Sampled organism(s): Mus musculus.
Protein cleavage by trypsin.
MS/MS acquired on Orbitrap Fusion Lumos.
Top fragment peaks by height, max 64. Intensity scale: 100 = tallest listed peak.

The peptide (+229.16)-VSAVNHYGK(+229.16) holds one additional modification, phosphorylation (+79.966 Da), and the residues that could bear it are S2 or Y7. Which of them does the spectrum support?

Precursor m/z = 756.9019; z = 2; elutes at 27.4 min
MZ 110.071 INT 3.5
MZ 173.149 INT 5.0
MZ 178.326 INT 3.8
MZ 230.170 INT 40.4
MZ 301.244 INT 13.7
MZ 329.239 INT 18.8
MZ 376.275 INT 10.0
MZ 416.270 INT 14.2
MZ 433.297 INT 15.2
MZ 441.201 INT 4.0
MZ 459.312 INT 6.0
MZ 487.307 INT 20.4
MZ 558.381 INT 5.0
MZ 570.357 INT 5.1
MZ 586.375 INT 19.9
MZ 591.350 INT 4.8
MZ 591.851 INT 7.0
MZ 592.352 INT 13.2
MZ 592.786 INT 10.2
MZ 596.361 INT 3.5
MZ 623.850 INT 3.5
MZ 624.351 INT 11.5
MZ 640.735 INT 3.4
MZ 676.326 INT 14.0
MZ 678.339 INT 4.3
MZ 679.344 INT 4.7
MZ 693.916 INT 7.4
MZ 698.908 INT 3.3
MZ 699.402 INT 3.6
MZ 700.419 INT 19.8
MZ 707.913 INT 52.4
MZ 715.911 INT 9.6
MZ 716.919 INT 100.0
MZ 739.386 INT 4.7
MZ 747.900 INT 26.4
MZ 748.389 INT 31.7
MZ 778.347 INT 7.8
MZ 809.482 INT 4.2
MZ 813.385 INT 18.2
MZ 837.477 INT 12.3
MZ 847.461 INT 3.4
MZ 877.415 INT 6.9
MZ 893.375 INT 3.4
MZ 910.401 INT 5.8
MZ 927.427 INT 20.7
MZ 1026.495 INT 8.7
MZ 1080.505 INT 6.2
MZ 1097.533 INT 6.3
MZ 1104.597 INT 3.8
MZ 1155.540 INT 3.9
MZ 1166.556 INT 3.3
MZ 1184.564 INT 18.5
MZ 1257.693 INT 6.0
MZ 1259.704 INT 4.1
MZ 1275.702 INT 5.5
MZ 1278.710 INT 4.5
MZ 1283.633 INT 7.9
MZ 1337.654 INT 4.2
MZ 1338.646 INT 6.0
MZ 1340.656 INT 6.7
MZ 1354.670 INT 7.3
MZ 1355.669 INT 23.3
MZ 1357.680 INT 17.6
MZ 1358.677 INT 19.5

The ion evidence from b3 at 487.307, b4 at 586.375 and y5 at 927.427 matches a modified Y7 and not a modification on S2. Modified at Y7: (+229.16)-VSAVNHY(+79.97)GK(+229.16).

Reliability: 99%
Interpreted peaks: y1 (376.28); y2 (433.30); y3 (676.33); y4 (813.39); y5 (927.43); y6 (1026.50); y7 (1097.53); y8 (1184.56); y8²⁺ (592.79); b1 (329.24); b2 (416.27); b3 (487.31); b4 (586.38); b5 (700.42); b6 (837.48); b7 (1080.51); y5-NH3 (910.40); y8-H2O (1166.56); a1 (301.24); a3 (459.31); a4 (558.38); a6 (809.48); prec-H3PO4²⁺ (707.91); prec-H2O²⁺ (747.90); prec-NH3²⁺ (748.39); imm H (110.07); cleaved tag (230.17)